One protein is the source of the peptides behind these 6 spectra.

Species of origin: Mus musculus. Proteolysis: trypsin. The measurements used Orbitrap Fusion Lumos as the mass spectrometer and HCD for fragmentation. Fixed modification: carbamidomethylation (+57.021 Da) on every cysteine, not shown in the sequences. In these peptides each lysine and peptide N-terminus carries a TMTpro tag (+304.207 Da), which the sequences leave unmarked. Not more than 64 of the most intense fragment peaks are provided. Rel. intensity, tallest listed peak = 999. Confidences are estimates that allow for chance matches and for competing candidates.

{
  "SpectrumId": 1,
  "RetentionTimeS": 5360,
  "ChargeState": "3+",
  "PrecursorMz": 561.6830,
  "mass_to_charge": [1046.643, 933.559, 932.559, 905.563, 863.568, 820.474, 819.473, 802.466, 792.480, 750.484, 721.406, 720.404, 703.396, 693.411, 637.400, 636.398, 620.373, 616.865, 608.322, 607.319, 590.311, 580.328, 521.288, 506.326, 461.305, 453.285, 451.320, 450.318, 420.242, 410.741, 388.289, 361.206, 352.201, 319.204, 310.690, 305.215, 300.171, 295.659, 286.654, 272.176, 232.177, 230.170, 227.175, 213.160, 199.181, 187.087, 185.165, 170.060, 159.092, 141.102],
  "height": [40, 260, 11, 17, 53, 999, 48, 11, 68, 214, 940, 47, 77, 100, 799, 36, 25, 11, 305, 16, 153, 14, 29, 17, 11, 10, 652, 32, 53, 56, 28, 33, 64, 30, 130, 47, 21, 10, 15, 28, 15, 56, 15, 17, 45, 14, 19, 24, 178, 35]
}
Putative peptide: DTSLVILWK
ID confidence: 0.99
Fragment ions: immonium W = 159.092 | internal LV-CO = 185.165 | internal IL-CO = 199.181 | internal LV = 213.160 | internal IL = 227.175 | internal LW-CO = 272.176 | internal LW = 300.171 | tag ion = 305.215 | y2-NH3^2 = 310.690 | y2^2 = 319.204 | b1 = 420.242 | y1 = 451.320 | b2 = 521.288 | a3 = 580.328 | b3-H2O = 590.311 | b3 = 608.322 | y2-NH3 = 620.373 | y2 = 637.400 | a4 = 693.411 | b4-H2O = 703.396 | b4 = 721.406 | y3 = 750.484 | a5 = 792.480 | b5-H2O = 802.466 | b5 = 820.474 | y4 = 863.568 | a6 = 905.563 | b6 = 933.559 | b7 = 1046.643

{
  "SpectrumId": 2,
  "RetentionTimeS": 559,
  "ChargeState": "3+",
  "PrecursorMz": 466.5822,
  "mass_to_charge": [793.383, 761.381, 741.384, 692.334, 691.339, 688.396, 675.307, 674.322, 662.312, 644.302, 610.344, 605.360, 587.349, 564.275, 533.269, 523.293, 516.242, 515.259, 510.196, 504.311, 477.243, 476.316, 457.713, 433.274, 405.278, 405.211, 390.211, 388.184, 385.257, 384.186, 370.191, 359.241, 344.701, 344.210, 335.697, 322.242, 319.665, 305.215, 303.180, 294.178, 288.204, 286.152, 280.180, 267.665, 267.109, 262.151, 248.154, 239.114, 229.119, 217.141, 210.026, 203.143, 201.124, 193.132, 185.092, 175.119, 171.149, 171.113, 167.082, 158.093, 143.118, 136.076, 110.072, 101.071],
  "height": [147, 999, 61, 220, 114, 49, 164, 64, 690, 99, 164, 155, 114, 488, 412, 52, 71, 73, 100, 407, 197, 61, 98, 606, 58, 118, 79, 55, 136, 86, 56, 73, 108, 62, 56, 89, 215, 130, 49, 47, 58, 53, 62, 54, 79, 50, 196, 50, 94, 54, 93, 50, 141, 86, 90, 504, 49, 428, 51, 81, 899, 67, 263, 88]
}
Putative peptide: QATTQSSSQR
ID confidence: 0.99
Fragment ions: immonium Q = 101.071 | y1-NH3 = 158.093 | y1 = 175.119 | y2-NH3 = 286.152 | y2 = 303.180 | tag ion = 305.215 | y3 = 390.211 | a1 = 405.278 | b1 = 433.274 | a2 = 476.316 | y4 = 477.243 | b2 = 504.311 | y5 = 564.275 | b3-H2O = 587.349 | b3 = 605.360 | y6-H2O = 674.322 | y6-NH3 = 675.307 | b4-H2O = 688.396 | y6 = 692.334 | y7 = 793.383

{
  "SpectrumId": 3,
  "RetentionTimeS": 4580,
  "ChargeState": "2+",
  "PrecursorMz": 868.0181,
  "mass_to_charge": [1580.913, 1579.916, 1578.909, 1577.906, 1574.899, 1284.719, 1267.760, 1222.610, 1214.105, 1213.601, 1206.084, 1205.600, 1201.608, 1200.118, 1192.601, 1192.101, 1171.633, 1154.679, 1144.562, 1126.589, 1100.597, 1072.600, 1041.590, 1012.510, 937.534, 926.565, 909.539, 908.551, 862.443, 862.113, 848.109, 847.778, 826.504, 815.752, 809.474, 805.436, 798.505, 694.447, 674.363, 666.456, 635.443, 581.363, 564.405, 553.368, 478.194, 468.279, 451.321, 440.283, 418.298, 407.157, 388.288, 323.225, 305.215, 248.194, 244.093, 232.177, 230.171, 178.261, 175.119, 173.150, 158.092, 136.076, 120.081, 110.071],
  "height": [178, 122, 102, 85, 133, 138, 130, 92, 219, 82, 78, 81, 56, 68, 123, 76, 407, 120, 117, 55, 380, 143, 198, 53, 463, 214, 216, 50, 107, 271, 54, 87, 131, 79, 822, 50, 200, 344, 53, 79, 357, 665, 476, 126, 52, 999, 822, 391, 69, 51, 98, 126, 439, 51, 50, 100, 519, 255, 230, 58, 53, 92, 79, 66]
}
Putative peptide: YLLDQYALK
ID confidence: 0.99
Fragment ions: immonium Y = 136.076 | internal DQ = 244.093 | tag ion = 305.215 | internal DQY = 407.157 | a1 = 440.283 | y1 = 451.321 | b1 = 468.279 | internal DQYA = 478.194 | a2 = 553.368 | y2 = 564.405 | b2 = 581.363 | y3 = 635.443 | a3 = 666.456 | b3 = 694.447 | y4 = 798.505 | b4 = 809.474 | y5-NH3 = 909.539 | y5 = 926.565 | b5 = 937.534 | y6 = 1041.590 | a6 = 1072.600 | b6 = 1100.597 | y7 = 1154.679 | b7 = 1171.633 | y8 = 1267.760 | b8 = 1284.719

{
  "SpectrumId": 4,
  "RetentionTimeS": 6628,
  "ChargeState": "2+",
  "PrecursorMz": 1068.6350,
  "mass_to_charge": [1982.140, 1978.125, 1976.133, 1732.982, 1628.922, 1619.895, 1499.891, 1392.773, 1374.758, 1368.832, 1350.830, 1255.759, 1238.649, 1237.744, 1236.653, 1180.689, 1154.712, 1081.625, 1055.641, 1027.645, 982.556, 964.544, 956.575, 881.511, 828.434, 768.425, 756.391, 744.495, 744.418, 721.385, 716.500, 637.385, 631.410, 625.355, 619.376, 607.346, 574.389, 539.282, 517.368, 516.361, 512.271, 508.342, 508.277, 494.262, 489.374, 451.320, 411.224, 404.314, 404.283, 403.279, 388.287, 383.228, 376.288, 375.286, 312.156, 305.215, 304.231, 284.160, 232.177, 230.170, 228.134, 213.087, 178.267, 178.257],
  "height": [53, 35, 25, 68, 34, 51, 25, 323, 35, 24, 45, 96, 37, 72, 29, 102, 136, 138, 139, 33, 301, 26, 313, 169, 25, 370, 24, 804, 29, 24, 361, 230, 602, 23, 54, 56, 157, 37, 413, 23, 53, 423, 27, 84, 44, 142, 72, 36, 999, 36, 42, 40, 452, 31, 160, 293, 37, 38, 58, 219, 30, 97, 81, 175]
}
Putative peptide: VIGGLPDVVTIMEGK
ID confidence: 0.99
Fragment ions: internal PD = 213.087 | internal IGG = 228.134 | tag ion = 305.215 | internal PDV = 312.156 | a1 = 376.288 | b1 = 404.283 | internal PDVV = 411.224 | y1 = 451.320 | a2 = 489.374 | y2 = 508.342 | internal PDVVT = 512.271 | b2 = 517.368 | b3 = 574.389 | y3-H2O = 619.376 | internal PDVVTI = 625.355 | b4 = 631.410 | y3 = 637.385 | a5 = 716.500 | b5 = 744.495 | y4 = 768.425 | y5 = 881.511 | b7 = 956.575 | y6-H2O = 964.544 | y6 = 982.556 | a8 = 1027.645 | b8 = 1055.641 | y7 = 1081.625 | b9 = 1154.712 | y8 = 1180.689 | b10-H2O = 1237.744 | b10 = 1255.759 | b11-H2O = 1350.830 | b11 = 1368.832 | y10-H2O = 1374.758 | y10 = 1392.773 | b12 = 1499.891 | y13 = 1619.895 | b13 = 1628.922 | y14 = 1732.982

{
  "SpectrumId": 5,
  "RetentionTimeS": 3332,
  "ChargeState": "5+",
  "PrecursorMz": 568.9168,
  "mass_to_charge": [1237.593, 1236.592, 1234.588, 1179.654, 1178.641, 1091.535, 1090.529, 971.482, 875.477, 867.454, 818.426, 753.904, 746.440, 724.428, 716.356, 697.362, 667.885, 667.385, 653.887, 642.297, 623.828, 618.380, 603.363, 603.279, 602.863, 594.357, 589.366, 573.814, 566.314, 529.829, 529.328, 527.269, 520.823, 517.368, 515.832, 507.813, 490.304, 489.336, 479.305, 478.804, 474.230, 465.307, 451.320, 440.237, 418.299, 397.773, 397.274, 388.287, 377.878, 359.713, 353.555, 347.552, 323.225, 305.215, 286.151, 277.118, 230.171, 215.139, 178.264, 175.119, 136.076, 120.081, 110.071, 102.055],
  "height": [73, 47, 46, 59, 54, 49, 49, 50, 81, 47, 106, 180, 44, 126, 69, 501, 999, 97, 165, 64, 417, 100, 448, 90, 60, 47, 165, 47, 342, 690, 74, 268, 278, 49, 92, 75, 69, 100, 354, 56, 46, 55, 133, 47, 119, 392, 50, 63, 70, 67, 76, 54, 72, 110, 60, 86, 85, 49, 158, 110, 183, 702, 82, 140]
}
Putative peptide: GKYTFEIFDGKDSHQR
ID confidence: 0.99
Fragment ions: immonium E = 102.055 | immonium H = 110.071 | immonium F = 120.081 | immonium Y = 136.076 | y1 = 175.119 | internal FE = 277.118 | y2-NH3 = 286.151 | tag ion = 305.215 | y7^3 = 377.878 | b2^2 = 397.773 | y3 = 440.237 | b3^2 = 479.305 | b4-H2O^2 = 520.823 | y4 = 527.269 | b4^2 = 529.829 | y7^2 = 566.314 | b5-H2O^2 = 594.357 | b5^2 = 603.363 | y8^2 = 623.828 | y5 = 642.297 | b6^2 = 667.885 | y9^2 = 697.362 | b7^2 = 724.428 | y10^2 = 753.904 | y11^2 = 818.426 | b10-NH3^2 = 875.477

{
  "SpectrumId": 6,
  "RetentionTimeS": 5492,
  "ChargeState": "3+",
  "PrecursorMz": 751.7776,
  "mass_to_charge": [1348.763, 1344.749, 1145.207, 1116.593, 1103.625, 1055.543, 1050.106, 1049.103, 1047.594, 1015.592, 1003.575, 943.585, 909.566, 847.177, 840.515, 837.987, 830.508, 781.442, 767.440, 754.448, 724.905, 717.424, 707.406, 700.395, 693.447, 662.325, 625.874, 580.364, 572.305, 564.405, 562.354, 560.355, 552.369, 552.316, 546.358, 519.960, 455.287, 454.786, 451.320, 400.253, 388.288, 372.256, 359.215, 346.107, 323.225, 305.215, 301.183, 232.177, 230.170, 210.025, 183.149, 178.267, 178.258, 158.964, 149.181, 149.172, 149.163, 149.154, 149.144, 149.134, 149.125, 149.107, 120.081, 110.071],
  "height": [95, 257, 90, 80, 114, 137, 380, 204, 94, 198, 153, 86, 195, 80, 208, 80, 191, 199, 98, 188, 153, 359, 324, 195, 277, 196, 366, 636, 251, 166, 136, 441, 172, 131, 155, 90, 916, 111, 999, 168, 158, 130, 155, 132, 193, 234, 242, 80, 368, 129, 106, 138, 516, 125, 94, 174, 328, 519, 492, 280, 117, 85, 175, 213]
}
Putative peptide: GKDPLMYFIEK
ID confidence: 0.99
Fragment ions: immonium F = 120.081 | tag ion = 305.215 | y1 = 451.320 | b3^2 = 455.287 | b5^2 = 560.355 | y2-H2O = 562.354 | y2 = 580.364 | b6^2 = 625.874 | y3 = 693.447 | b7^2 = 707.406 | y4 = 840.515 | b3 = 909.566 | y5 = 1003.575 | y8 = 1344.749

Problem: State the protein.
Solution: Myomesin 2 (Myom2, Q14BI5).

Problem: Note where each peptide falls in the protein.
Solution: YLLDQYALK (27-35), QATTQSSSQR (37-46), GKDPLMYFIEK (538-548), DTSLVILWK (826-834), GKYTFEIFDGKDSHQR (1299-1314), VIGGLPDVVTIMEGK (1346-1360).

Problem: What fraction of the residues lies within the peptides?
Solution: They cover 5% of the protein, 70 of its 1463 residues.